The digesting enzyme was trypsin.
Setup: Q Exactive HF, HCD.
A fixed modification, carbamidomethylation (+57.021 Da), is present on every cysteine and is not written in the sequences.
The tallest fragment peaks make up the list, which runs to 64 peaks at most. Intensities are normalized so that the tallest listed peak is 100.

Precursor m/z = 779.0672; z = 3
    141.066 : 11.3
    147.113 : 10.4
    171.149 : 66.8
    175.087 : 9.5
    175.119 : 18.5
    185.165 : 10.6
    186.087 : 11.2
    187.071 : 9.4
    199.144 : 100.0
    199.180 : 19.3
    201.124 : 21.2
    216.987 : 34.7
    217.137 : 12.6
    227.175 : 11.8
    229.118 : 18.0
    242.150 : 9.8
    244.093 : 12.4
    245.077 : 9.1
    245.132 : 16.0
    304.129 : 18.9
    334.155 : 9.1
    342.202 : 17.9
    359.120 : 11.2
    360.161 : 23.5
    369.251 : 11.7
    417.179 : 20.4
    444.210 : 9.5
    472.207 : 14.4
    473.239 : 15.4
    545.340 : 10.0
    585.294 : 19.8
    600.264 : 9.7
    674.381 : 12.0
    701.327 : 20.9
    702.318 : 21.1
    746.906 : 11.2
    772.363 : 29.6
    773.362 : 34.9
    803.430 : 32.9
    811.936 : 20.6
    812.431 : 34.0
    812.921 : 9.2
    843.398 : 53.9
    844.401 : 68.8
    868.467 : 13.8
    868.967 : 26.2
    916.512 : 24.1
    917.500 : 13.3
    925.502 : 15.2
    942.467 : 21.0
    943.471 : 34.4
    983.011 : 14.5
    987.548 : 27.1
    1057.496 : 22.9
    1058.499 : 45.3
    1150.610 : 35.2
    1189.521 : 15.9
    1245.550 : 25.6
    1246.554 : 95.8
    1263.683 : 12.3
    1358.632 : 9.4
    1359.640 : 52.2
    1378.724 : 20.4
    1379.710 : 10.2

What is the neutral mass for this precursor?
Neutral mass: 2334.180 Da; formula: (m/z − 1.00728) × 3.

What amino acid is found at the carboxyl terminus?
Lysine [K].

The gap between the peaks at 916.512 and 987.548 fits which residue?
Gap of 71.036 observed, consistent with residue mass 71.037 for alanine (A).

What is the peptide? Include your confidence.
* GAGGEDLIMLDIYAIEELREK (prob. 0.99)

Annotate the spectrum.
b9 = 844.401, y9 = 1150.610, y13(2+)+i = 812.431, y6 = 803.430, y8 = 987.548, y14(2+)+i = 868.967, y7 = 916.512, internal-MLD = 360.161, y13(2+) = 811.936, y11 = 1378.724, internal-DLI = 342.202, y14(2+) = 868.467, internal-GGE = 244.093, y10 = 1263.683, y5 = 674.381, b3 = 186.087, internal-GGED = 359.120, y1 = 147.113, y4 = 545.340, b7 = 600.264